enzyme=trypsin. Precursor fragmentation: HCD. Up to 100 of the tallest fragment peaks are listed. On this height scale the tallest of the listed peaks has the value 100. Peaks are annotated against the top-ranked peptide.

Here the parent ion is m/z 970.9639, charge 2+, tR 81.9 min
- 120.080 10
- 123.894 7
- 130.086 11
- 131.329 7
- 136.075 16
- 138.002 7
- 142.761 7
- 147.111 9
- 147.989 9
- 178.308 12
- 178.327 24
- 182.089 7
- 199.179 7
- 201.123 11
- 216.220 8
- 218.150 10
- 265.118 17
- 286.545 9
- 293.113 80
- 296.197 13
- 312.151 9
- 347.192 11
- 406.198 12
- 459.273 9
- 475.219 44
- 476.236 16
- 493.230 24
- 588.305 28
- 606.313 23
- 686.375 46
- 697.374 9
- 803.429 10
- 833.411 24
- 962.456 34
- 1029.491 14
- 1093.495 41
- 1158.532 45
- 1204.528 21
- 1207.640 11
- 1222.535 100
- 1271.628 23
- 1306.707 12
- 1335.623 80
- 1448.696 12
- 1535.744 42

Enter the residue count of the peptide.
16 residues.

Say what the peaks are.
y10+ = 1222.535; b2+ = 293.113; y11+ = 1335.623; y6+ = 686.375; y10-CH4SO+ = 1158.532; b4-H2O+ = 475.219; y13+ = 1535.744; y9+ = 1093.495; y8+ = 962.456; b5-H2O+ = 588.305; y7+ = 833.411; b4+ = 493.230; y11-CH4SO+ = 1271.628; b5+ = 606.313; y10-H2O+ = 1204.528; a2+ = 265.118; y4+ = 476.236; Y immonium = 136.075; y9-CH4SO+ = 1029.491; b3+ = 406.198; y12+ = 1448.696; y2-NH3+ = 201.123; y3+ = 347.192; y1-NH3+ = 130.086; y2+ = 218.150; y1+ = 147.111

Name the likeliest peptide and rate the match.
YEISLIEMEM(ox)PLEEAK
Confidence: high
Alternative assignments: none